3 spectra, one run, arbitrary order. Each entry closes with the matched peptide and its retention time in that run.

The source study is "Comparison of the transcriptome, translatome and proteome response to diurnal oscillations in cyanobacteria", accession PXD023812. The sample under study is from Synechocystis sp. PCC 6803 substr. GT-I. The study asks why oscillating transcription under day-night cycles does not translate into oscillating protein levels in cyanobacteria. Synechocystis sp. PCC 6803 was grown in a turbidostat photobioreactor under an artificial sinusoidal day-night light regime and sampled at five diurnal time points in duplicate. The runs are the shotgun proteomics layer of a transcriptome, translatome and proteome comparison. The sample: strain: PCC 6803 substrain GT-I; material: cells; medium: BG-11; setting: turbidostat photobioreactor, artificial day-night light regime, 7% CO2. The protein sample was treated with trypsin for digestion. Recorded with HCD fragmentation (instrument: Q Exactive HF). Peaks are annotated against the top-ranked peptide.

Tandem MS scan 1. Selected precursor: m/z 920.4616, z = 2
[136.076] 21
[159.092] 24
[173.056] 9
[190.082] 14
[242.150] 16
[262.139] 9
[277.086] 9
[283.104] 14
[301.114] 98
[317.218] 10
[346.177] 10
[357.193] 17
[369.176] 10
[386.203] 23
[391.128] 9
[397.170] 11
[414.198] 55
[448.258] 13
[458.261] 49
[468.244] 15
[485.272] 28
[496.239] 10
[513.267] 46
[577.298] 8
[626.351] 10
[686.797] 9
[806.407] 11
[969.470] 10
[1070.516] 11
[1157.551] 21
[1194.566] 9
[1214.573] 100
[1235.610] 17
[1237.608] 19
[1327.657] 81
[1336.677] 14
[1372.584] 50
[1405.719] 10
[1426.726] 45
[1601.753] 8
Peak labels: 317.218: y3, 448.258: y4, 577.298: y5, 806.407: y7, 969.470: y8, 1070.516: y9, 1157.551: y10, 1214.573: y11, 1327.657: y12, 1426.726: y13, 173.056: b2, 301.114: b3, 414.198: b4, 513.267: b5, 626.351: b6, 283.104: b3-H2O, 397.170: b4-NH3, 496.239: b5-NH3, 386.203: a4, 485.272: a5, 242.150: internal-QI, 136.076: Imm-Y
Candidates, best first:
1) N(deam)GQIVIGSTYTQEMGLK (90%)
Recorded at 53.4 min

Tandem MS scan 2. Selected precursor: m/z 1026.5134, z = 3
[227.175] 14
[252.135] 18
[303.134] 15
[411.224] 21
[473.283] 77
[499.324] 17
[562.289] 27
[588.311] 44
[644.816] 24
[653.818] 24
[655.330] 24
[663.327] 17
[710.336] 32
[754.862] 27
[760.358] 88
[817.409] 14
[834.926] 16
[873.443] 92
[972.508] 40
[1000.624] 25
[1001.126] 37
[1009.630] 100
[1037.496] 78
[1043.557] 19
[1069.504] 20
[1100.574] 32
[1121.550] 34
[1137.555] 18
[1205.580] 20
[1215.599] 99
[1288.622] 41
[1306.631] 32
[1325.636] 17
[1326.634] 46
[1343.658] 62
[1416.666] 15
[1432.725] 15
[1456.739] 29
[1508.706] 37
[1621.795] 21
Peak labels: 473.283: y4, 588.311: y5, 760.358: y7, 873.443: y8, 972.508: y9, 1043.557: y10, 1100.574: y11, 1215.599: y12, 1343.658: y13, 1456.739: y14, 227.175: b2, 562.289: b5, 817.409: b8, 1037.496: b10, 1205.580: b12, 1306.631: b13, 1508.706: b15, 1621.795: b16, 1325.636: y13-H2O, 1326.634: y13-NH3, 663.327: y13-H2O^2, 1288.622: b13-H2O
Candidates, best first:
1) LLGYDPGTGYPATMALLQN(deam)GAVIGDN(deam)NAIR (95%)
Recorded at 66.5 min

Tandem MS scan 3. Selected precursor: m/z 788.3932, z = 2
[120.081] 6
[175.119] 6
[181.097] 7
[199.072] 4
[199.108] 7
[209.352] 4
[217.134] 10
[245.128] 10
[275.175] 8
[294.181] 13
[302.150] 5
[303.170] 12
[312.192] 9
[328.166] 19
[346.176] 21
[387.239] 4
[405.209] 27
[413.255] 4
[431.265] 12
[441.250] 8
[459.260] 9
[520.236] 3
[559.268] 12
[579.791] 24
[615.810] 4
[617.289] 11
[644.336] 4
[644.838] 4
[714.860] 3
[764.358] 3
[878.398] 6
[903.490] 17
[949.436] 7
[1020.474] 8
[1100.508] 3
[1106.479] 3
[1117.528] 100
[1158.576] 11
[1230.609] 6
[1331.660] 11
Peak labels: 175.119: y1, 405.209: y3, 520.236: y4, 617.289: y5, 764.358: y6, 878.398: y7, 949.436: y8, 1020.474: y9, 1117.528: y10, 559.268: y10^2, 1230.609: y11, 615.810: y11^2, 1331.660: y12, 714.860: y13^2, 245.128: b2, 346.176: b3, 459.260: b4, 1100.508: y10-NH3, 328.166: b3-H2O, 441.250: b4-H2O, 217.134: a2, 431.265: a4, 181.097: internal-PT-H2O, 199.108: internal-PT, 294.181: internal-PTL-H2O, 312.192: internal-PTL, 120.081: Imm-F
Candidates, best first:
1) FPTLPAANFPN(deam)TER (99%)
Recorded at 51.1 min